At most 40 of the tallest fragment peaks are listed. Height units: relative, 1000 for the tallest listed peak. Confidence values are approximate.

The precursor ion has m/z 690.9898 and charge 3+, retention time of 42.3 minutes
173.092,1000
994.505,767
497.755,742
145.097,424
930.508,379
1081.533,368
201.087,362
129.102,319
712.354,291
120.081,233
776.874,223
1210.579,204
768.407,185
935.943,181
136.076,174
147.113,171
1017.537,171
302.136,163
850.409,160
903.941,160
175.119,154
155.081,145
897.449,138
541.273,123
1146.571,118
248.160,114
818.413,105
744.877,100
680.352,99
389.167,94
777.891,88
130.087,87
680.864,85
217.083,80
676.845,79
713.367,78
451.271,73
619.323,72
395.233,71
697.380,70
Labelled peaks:
147.113: y1 +K
248.160: y2 +T
395.233: y3 +F
619.323: y10(2+)
712.354: y12(2+) +AD
776.874: y13(2+) +E
850.409: y14(2+) +F
935.943: y16(2+) +GN
201.087: b2 +AE
129.102: y1-18
130.087: y1-17
680.352: y12-64(2+)
744.877: y13-64(2+)
818.413: y14-64(2+)
903.941: y16-64(2+)
173.092: a2
120.081: immonium F
ID: AEGNFEADM[+15.9949]NNRPLTFTK (firm)
Modified residues: oxidation on M9 | Formula: C88H135N25O31S | Calculated mass: 2069.9477 Da | Mass error: -0.0 ppm | Cleavages seen: 8 of 17 | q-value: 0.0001 | Precursor neutral mass: 2069.948 Da | Residues the ladder does not order: A1-E2, G3-N4, A7-D8, M9-T15
Likely co-fragmented peptide: TAESPEAM[+15.9949]VYLR/2 at m/z 691.83, with y1 175.119, b3 302.136, b4 389.167, y6 768.407, y7 897.449, y8 994.505, y9 1081.533, y10 1210.579

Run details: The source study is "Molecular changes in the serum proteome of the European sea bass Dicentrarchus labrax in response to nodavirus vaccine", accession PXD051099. Taxon: Dicentrarchus labrax. Experimental condition: material: blood serum. Protein cleavage by trypsin. Instrument = Orbitrap Exploris 480.